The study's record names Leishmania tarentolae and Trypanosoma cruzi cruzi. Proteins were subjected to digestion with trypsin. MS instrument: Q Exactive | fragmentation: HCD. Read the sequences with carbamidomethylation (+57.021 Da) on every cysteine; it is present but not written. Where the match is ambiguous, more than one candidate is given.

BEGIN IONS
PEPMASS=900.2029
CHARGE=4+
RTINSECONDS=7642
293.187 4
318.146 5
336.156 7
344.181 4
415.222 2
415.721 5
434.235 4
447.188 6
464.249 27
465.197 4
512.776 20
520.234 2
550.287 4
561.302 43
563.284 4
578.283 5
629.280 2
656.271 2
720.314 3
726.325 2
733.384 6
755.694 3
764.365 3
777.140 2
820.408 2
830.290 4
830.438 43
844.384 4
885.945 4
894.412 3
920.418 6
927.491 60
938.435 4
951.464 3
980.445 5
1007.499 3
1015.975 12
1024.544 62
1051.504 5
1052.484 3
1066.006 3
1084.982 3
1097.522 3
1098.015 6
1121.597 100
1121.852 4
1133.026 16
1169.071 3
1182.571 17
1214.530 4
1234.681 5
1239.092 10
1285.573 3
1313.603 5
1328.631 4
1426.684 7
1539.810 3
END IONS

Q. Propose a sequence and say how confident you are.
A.
1. YATELCTVLPARGSNHMEYAVLPPPPGLEATSR, confident

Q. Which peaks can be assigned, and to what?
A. 1121.60 y11; 1024.54 y10; 927.49 y9; 830.44 y8; 561.30 y11^2; 464.25 y9^2; 512.78 y10^2; 1182.57 b21^2; 1133.03 b20^2; 1015.98 b18^2; 1239.09 b22^2; 336.16 b3; 733.38 y7; 447.19 b4-H2O; 1098.02 b19^2 M+1; 920.42 b8-H2O; 578.28 b5; 415.72 y8^2; 1234.68 y12; 1051.50 b9; 318.15 b3-H2O; 550.29 a5; 434.24 y4; 938.44 b8; 885.95 b16^2; 563.28 y5; 344.18 int TEL; 465.20 b4; 1097.52 b19^2; 1007.50 y28^3; 755.69 b20^3; 951.46 b17^2; 415.22 int ATEL